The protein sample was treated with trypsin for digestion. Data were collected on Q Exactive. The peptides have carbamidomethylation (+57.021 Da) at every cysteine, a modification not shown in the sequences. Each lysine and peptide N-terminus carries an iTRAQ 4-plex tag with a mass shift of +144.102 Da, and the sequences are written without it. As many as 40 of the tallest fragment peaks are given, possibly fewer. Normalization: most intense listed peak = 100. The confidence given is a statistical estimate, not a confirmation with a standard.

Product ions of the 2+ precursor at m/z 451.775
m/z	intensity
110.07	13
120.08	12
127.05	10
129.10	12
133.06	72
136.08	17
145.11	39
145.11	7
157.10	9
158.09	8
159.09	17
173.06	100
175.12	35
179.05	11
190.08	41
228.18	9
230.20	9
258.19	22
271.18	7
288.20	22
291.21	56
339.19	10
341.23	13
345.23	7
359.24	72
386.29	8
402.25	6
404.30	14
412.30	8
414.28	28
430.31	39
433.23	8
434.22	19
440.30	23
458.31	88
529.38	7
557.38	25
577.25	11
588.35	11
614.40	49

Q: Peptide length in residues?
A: 8 amino acid residues.

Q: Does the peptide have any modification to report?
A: Modifications to report: none.

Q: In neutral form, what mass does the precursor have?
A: Mass (neutral) 901.535 Da, computed as (m/z − 1.00728) × 2.

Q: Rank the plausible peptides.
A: ITVVGVGN, probability 99%

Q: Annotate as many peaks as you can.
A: int VG-CO = 129.10, y1+ = 133.06, whole tag = 145.11, int VG = 157.10, y2-NH3+ = 173.06, y2+ = 190.08, a1+ = 230.20, b1+ = 258.19, b2-H2O+ = 341.23, b2+ = 359.24, a3+ = 430.31, b3-H2O+ = 440.30, b3+ = 458.31, a4+ = 529.38, b4+ = 557.38, b5+ = 614.40

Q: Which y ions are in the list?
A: y1 and y2.